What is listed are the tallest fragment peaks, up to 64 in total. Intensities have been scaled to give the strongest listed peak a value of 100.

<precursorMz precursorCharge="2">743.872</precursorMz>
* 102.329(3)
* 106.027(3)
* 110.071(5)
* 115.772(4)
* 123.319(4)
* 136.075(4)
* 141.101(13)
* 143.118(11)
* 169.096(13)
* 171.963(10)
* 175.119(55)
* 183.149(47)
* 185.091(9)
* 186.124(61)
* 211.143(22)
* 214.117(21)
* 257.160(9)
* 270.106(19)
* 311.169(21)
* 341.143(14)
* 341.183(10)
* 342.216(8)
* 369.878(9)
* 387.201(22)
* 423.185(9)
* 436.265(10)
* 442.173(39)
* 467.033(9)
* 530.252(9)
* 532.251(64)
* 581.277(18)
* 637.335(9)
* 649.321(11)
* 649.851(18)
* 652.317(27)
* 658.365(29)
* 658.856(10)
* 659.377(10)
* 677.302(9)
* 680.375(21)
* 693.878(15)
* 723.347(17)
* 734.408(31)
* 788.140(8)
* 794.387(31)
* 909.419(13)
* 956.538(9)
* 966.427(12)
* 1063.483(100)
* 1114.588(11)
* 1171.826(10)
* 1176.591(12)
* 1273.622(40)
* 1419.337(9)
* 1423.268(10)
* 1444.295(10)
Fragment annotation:
ion	m/z
H immonium	110.071
y1	175.119
int. PL-CO	183.149
a2	186.124
int. PL	211.143
b2	214.117
int. PGD	270.106
b3	311.169
int. PGDA	341.143
y3	387.201
y11++	532.251
y5	581.277
y6	652.317
y7	723.347
y8	794.387
y9	909.419
y10	966.427
y11	1063.483
y12	1176.591
y13	1273.622
Proposed peptides:
1. NVPLPGDAAAGHPDR - 99%
Modified residues: none | Molecular formula: C63H99N21O21 | Monoisotopic mass: 1485.7324 Da | Share of listed intensity explained: 60% | Bond coverage: 11 of 14 | Precursor neutral mass: 1485.729 Da | Residues the ladder does not order: N1-V2, G11-H12, P13-D14

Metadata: Sample details: run type: standard. Fragmentation = HCD. The sample consists of synthetic peptides.